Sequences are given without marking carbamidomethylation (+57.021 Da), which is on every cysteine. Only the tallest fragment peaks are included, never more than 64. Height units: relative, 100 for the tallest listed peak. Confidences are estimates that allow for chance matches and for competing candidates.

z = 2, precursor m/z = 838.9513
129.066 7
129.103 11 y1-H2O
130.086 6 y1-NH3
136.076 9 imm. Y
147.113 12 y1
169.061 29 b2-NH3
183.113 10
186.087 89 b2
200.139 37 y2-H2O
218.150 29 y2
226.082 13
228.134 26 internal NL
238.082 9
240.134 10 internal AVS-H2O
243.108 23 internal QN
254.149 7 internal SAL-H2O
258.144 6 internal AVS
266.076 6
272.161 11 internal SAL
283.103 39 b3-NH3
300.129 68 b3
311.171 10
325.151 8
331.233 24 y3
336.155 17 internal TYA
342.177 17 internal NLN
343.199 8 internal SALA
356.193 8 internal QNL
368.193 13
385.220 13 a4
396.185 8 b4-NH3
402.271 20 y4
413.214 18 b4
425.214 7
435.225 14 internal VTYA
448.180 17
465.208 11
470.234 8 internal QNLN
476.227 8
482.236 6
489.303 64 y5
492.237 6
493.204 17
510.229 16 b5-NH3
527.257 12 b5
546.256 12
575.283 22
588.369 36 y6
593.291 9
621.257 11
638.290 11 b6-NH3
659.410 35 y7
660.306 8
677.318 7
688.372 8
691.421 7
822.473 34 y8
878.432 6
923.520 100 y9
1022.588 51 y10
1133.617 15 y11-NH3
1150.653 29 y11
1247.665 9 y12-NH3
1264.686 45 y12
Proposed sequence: GQNLNQVTYAVSALAK, probability 0.99
Mods: none
Elemental formula: C73H121N21O24
Precursor mass error: -0.8 ppm
Share of listed intensity explained: 81%
Backbone bonds with an ion: 14 of 15
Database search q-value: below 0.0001
Precursor neutral mass: 1675.888 Da
Residues whose order the peaks leave open: G1-Q2

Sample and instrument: This one is from Schistosoma mansoni. Adult worms perfused from mice at 45 days, fixed in RNAlater, microdissected; sonicated, RapiGest denaturation, reduction/alkylation, trypsin digestion; nano-LC-MS/MS DDA on Q Exactive HF, Orbitrap Fusion (CID/HCD) or Q Exactive (geLC). Sample conditions: material: male head; time: adult, 45 days after mouse infection; sex: male. The protein sample was treated with trypsin for digestion.